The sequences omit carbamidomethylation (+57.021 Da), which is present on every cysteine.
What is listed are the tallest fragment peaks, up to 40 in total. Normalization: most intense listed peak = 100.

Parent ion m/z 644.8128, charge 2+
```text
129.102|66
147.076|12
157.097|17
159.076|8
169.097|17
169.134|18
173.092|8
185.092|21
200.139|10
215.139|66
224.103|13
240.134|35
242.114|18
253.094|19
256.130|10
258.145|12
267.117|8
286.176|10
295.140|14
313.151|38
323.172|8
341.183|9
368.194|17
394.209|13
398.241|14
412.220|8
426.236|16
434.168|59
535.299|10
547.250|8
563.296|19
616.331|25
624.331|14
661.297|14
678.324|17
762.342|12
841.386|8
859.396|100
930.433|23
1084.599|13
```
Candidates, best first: {"VGTTAPTNIHDY": "99%"}
Molecular formula: C56H85N15O20; Theoretical neutral mass: 1287.6095 Da; Precursor mass error: +1.2 ppm; Precursor neutral mass: 1287.611 Da; Residues the ladder does not order: V1-G2, H10-Y12
Marked peaks: 859.396 [y7] | 129.102 [a2] | 434.168 [y3] | 313.151 [int PTN] | 240.134 [b3-H2O] | 930.433 [y8] | 563.296 [int PTNIH] | 253.094 [int HD] | 678.324 [int PTNIHD] | 169.097 [int AP] | 157.097 [b2] | 426.236 [int PTNI] | 295.140 [int PTN-H2O] | 661.297 [y5] | 258.145 [b3] | 762.342 [y6] | 341.183 [b4-H2O] | 841.386 [y7-H2O] | 547.250 [y4] | 173.092 [int TA] | 412.220 [b5-H2O] | 159.076 [int GT]

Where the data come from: Biological source: Caenorhabditis elegans. Experimental condition: strain: syp-4::ha(ie29); gfp::cosa-1(meIs8); genotype: HA-tagged SYP-4, GFP-tagged COSA-1; material: meiotic nuclei from germline; time: young adult (48 hours after L1); medium: peptone-enriched nematode growth medium with E. coli OP50; treatment: bait: anti-HA antibody (SYP-4::HA); extract: anti-HA immunoprecipitation, in-gel digestion. Proteins were digested with chymotrypsin.